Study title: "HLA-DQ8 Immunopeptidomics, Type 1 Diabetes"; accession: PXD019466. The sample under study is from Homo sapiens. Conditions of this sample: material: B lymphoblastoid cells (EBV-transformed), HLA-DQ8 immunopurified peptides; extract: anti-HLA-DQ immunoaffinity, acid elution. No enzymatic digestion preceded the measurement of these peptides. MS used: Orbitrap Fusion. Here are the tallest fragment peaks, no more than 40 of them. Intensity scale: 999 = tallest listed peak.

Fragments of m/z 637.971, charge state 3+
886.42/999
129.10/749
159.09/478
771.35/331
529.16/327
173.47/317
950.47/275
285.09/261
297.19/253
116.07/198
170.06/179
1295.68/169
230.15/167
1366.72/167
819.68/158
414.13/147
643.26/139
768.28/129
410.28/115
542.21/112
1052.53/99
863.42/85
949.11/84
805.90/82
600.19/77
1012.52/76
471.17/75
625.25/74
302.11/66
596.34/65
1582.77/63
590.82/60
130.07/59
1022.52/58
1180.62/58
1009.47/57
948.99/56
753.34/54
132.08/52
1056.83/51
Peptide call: WDEDAPAKIPDEEATKP
Conf.: 90%
Modified residues: none; Theoretical neutral mass: 1910.8898 Da; Explained intensity: 49%; Bond coverage: 6 of 16; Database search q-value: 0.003; Species: Homo sapiens; Measured neutral mass: 1910.891 Da
Ion assignments: y1 at 116.07, immonium W at 159.09, int. PAK at 297.19, b2 at 302.11, int. PAKI at 410.28, int. PDEE at 471.17, int. PDEEA at 542.21, y11-H2O(2+) at 590.82, int. PDEEAT at 643.26, y7-H2O at 771.35, y15(2+) at 805.90, y16(2+) at 863.42, y8 at 886.42, b9-NH3 at 1009.47, y11-H2O at 1180.62, y12 at 1295.68, y13 at 1366.72